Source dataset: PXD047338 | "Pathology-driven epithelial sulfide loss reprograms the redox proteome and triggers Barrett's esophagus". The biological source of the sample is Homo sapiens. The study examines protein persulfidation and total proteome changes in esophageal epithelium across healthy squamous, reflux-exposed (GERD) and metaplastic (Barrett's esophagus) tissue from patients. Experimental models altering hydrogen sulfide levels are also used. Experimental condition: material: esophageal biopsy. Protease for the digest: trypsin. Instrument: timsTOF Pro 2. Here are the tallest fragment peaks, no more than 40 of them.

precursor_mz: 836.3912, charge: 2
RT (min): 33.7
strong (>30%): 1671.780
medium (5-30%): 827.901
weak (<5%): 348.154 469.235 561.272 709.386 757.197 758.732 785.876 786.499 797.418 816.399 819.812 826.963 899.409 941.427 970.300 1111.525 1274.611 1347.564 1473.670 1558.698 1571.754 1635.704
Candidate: TPAQYDASELKASM(diox)K
How sure: 30%
Next best: another sequence or form (70%)
Neutral mass: 1670.768 Da
Peak annotations:
- 561.27: b5
- 709.39: y6
- 785.88: y14^2+
- 827.90: precursor-NH3^2+
- 1111.53: y10
- 1274.61: y11
- 1473.67: y13
- 1671.78: precursor